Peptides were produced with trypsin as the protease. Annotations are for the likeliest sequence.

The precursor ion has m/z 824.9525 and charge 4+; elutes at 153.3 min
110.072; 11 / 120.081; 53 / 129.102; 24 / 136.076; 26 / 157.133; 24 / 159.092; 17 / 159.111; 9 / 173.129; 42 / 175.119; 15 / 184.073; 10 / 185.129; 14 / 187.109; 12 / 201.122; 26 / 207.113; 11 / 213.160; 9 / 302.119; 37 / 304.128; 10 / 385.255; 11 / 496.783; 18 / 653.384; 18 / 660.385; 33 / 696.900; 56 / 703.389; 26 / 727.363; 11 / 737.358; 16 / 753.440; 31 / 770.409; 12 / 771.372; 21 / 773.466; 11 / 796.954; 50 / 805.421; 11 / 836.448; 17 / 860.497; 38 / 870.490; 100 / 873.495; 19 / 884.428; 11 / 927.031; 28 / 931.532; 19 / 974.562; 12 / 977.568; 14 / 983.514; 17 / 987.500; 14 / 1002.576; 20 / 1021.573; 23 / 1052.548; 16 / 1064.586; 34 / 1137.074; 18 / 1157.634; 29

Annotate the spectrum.
175.119 y(1) +R | 385.255 y(3) +PL | 496.783 y(8)++ | 653.384 y(11)++ +SLL | 696.900 y(12)++ +S | 753.440 y(13)++ +L | 796.954 y(14)++ +S | 870.490 y(15)++ +F | 927.031 y(16)++ +L | 1064.586 y(19)++ +SST | 1157.634 y(21)++ +SV | 185.129 b(2) +AL | 771.372 b(7) | 983.514 b(9) +LV | 1052.548 b(10)-H2O | 157.133 a(2) | 173.129 internal-SL-CO | 201.122 internal-SL | 213.160 internal-LV | 120.081 immonium F | 159.092 immonium W

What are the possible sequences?
ALDGDWLLVSVSSTLFSLSSLLRPQPEPLR (almost certain)